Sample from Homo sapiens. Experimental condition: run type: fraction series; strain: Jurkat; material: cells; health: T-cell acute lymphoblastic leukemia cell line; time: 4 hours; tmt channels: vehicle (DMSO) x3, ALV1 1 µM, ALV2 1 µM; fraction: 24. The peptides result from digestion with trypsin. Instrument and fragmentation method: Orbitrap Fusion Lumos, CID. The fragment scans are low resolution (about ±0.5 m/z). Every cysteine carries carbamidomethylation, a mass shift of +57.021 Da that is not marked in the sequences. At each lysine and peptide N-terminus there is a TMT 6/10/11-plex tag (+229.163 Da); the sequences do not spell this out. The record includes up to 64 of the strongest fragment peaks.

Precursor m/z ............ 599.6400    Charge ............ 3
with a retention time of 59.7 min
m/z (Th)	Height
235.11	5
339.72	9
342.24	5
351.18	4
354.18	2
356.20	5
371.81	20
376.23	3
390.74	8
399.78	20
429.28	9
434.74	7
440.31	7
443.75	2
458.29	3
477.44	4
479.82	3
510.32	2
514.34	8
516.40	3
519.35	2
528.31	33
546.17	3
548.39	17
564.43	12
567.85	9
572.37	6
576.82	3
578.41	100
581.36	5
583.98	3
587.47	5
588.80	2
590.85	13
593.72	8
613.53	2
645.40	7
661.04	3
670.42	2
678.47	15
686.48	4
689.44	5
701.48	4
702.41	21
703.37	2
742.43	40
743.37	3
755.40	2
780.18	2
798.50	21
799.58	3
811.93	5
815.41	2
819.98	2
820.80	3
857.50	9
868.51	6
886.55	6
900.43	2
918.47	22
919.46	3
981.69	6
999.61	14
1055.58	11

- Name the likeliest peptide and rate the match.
  LDEDSEHPPM(ox)ILR
How sure: near certain

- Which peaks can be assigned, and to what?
  548.39 = y_4; 645.40 = y_5; 742.43 = y_6; 371.81 = y_6++; 670.42 = y_11++; 458.29 = b_2; 587.47 = b_3; 702.41 = b_4; 918.47 = b_6; 1055.58 = b_7; 528.31 = b_7++; 576.82 = b_8++; 811.93 = b_12++; 567.85 = b_8-H2O++; 593.72 = prec-H2O+++; 703.37 = b_4 13C; 743.37 = y_6 13C; 919.46 = b_6 13C

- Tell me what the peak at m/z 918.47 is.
  You are looking at b_6 at m/z 918.47, which corresponds to the first 6 residues (LDEDSE), charge 1+.

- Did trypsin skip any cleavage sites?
  Missed sites: 0.

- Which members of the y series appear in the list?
  y4, y5, y6 and y11.